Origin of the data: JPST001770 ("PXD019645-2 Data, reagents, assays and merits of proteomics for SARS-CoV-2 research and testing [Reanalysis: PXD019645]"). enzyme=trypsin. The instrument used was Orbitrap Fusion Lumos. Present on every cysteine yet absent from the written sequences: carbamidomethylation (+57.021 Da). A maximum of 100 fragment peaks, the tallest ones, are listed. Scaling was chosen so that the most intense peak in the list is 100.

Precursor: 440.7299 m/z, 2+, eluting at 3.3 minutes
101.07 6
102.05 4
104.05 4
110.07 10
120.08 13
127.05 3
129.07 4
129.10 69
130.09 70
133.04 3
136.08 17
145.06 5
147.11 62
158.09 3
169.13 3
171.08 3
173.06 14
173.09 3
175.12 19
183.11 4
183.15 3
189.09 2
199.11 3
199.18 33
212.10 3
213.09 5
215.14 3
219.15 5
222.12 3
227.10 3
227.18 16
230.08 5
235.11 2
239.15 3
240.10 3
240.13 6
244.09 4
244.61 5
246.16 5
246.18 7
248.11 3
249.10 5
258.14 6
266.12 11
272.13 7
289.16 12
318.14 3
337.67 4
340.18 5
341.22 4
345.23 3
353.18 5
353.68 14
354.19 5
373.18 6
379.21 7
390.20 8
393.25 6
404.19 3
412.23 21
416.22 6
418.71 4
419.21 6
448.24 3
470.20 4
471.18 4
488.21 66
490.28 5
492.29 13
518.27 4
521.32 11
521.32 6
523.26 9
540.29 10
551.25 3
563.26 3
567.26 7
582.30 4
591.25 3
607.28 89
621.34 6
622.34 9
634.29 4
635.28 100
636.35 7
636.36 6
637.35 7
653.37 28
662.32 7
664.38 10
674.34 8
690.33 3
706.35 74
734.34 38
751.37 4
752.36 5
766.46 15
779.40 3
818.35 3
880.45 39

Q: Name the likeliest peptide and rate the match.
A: TDRDFVK (confidence 99%)

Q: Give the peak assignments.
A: 147.11: y1 | 246.18: y2 | 393.25: y3 | 664.38: y5 | 779.40: y6 | 390.20: y6^2 | 373.18: b3 | 488.21: b4 | 244.61: b4^2 | 635.28: b5 | 318.14: b5^2 | 734.34: b6 | 129.10: y1-H2O | 130.09: y1-NH3 | 470.20: b4-H2O | 471.18: b4-NH3 | 189.09: a2 | 607.28: a5 | 706.35: a6 | 880.45: precursor | 518.27: int. RDFV | 120.08: imm(F)